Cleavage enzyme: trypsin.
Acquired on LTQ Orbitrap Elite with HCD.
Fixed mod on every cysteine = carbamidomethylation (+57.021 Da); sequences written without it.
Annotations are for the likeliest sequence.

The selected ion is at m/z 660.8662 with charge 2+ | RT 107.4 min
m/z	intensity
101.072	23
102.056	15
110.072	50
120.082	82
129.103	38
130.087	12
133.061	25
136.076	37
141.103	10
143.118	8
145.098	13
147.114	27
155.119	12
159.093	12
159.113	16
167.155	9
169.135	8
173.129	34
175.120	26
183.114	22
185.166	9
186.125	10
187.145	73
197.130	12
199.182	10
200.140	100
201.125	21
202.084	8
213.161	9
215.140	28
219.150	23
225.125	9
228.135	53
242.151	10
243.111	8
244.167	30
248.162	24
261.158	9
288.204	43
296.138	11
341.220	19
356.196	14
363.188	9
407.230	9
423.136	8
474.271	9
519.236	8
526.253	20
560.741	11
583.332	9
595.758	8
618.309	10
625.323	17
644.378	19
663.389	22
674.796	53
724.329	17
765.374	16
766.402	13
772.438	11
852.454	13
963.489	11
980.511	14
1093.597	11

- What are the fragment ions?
  m/z 147.114: y1 +K
m/z 248.162: y2 +T
m/z 363.188: y3 +D
m/z 526.253: y4 +Y
m/z 625.323: y5 +V
m/z 852.454: y7 +NI
m/z 980.511: y8 +Q
m/z 1093.597: y9 +I
m/z 228.135: b2 +NL
m/z 341.220: b3 +I
m/z 129.103: y1-H2O
m/z 130.087: y1-NH3
m/z 963.489: y8-NH3
m/z 200.140: a2
m/z 356.196: int(IQN)
m/z 101.072: Q immonium
m/z 136.076: Y immonium

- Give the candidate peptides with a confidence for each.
  NLIQNIVYDTK, secure

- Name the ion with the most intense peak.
  m/z 200.140: a2, the first 2 residues (NL), charge 1+, minus CO.

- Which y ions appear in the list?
  y1, y2, y3, y4, y5, y7, y8 and y9.

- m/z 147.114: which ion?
  The ion observed at m/z 147.114 is y1. It represents the last residue (K), charge 1+.